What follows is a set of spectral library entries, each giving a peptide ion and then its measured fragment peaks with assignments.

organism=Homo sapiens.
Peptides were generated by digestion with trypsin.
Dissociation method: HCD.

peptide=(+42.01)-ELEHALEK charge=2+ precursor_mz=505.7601
110.071 ... 100 "imm. H"; 120.081 ... 8; 129.102 ... 88 "y1-H2O"; 130.086 ... 79 "y1-NH3"; 144.065 ... 39 "a1"; 147.112 ... 75 "y1"; 166.061 ... 6; 169.133 ... 53;
172.059 ... 42 "b1"; 175.118 ... 8; 178.133 ... 8; 181.108 ... 6 "internal HA-CO"; 185.127 ... 6 "internal AL"; 197.127 ... 26; 209.103 ... 56 "internal HA"; 215.139 ... 44 "internal LE-CO";
221.102 ... 17; 223.155 ... 21; 240.133 ... 16; 243.132 ... 35 "internal LE"; 249.097 ... 23 "internal EH-H2O"; 251.150 ... 42; 258.144 ... 47 "y2-H2O"; 267.108 ... 25 "internal EH";
268.164 ... 15; 276.155 ... 15 "y2"; 285.142 ... 28 "b2"; 299.170 ... 31 "y5^2"; 304.175 ... 39; 320.134 ... 28 "internal EHA-H2O"; 322.186 ... 27 "internal HAL"; 338.144 ... 38 "internal EHA";
351.189 ... 6; 354.686 ... 15 "y6-H2O^2"; 362.180 ... 22 "internal LEH-H2O"; 366.138 ... 8; 380.191 ... 22 "internal LEH"; 389.238 ... 45 "y3"; 391.209 ... 6; 402.717 ... 7;
420.233 ... 17 "y7^2"; 423.233 ... 14; 433.217 ... 20; 451.229 ... 77 "internal LEHA"; 460.275 ... 61 "y4"; 494.238 ... 7; 523.245 ... 6; 533.235 ... 6 "b4-H2O";
551.244 ... 55 "b4"; 562.260 ... 8; 564.312 ... 15; 579.319 ... 7 "y5-H2O"; 580.271 ... 7; 597.335 ... 84 "y5"; 604.268 ... 6 "b5-H2O"; 622.279 ... 72 "b5";
681.417 ... 6; 693.355 ... 23; 708.366 ... 23 "y6-H2O"; 726.377 ... 34 "y6"; 735.369 ... 19 "b6"; 757.401 ... 15; 839.459 ... 30 "y7"; 864.413 ... 13 "b7"
Reliability: 0.99